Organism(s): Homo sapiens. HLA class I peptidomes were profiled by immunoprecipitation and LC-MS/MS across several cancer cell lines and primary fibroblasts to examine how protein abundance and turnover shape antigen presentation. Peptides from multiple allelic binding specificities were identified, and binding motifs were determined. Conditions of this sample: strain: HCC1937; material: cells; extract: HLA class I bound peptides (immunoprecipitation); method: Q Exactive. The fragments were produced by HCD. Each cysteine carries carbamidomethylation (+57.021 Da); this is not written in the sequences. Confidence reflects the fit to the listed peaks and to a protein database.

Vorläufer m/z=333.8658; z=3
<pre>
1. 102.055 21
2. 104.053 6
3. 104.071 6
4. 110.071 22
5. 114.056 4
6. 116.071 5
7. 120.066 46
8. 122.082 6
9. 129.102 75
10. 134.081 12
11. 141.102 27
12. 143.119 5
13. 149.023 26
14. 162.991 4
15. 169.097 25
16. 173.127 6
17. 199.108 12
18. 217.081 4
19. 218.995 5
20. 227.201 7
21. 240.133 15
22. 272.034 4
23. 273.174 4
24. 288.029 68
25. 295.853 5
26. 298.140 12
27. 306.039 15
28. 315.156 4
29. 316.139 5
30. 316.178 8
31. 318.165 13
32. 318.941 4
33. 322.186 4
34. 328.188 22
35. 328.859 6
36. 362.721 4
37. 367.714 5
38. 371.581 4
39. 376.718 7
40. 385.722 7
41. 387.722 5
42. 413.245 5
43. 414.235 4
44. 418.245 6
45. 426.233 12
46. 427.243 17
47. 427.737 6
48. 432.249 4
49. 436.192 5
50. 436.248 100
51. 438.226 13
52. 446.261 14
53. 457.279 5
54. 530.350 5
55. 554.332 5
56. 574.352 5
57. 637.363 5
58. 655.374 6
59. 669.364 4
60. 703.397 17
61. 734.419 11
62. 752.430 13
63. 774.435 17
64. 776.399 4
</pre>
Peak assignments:
102.055	y1-H2O
120.066	y1
298.140	PAE internal
318.165	y3
328.188	p-NH3³⁺
387.722	y7²⁺
426.233	b4
427.243	y8-H2O²⁺
427.737	y8-NH3²⁺
432.249	b8-NH3²⁺
436.248	y8²⁺
446.261	y4
457.279	AEKK internal
554.332	b5
574.352	y5
703.397	y6
774.435	y7
ID: KPAEKKPTT
Certainty: 99%
PTMs: none; Formula: C44H78N12O14; Calculated mass: 998.5760 Da; Mass error: -0.5 ppm; Explained intensity: 39%; Backbone bonds with an ion: 7 of 8; Protein match: Large ribosomal subunit protein uL4 (RPL4, P36578); Location: 412-420; Protein's organism: Homo sapiens; Neutral mass: 998.576 Da